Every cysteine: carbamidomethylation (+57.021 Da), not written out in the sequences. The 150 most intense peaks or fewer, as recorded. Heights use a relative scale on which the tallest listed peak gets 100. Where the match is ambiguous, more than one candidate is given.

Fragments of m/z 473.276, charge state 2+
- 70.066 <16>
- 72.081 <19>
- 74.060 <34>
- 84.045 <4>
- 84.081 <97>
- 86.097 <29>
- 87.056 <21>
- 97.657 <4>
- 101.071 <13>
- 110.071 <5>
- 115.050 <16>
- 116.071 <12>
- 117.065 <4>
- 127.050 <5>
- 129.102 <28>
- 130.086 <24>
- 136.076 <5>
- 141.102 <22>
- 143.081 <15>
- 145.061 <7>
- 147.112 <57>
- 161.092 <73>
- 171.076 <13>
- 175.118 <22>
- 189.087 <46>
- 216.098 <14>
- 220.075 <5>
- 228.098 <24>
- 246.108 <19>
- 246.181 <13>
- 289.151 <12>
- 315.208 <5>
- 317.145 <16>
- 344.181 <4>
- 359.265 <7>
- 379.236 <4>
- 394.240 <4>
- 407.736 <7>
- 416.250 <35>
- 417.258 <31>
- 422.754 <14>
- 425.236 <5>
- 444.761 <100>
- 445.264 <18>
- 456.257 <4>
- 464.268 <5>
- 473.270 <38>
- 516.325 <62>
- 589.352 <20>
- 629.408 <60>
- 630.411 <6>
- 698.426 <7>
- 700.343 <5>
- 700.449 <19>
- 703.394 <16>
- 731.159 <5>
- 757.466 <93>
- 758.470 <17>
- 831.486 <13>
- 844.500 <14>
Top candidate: TSGALVK(gg)R
Estimated probability: 99%
Alternatives: none
Modifications: a diglycine remnant of ubiquitin on K7; Calculated mass: 944.5403 Da; Bonds covered: 6 of 7; Taxon: Mus musculus; Order taken from the database: V6-K7
Ion assignments:
72.081	immonium V
74.060	a1
86.097	immonium L/I
117.065	internal SG-CO
127.050	internal SG-H2O
145.061	internal SG
161.092	a2
171.076	b2-H2O
175.118	y1
189.087	b2
216.098	internal SGA
228.098	b3-H2O
246.108	b3
289.151	a4
315.208	y4^2
317.145	b4
379.236	y6^2
422.754	y7^2
464.268	precursor-H2O^2
516.325	y3
629.408	y4
630.411	y4 13C
700.449	y5
757.466	y6
758.470	y6 13C
844.500	y7

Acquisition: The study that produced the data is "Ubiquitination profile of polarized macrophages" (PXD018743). Material from Mus musculus was analysed. The study profiles protein ubiquitination in mouse macrophages polarized by different stimuli. Macrophages treated with PBS (control), LPS (pro-inflammatory) or IL-4 (alternative stimulation) were subjected to ubiquitin-remnant (K-ε-GG) peptide enrichment and label-free LC-MS/MS, one run per condition. The peptides result from digestion with trypsin. Recorded with HCD fragmentation (instrument: Q Exactive).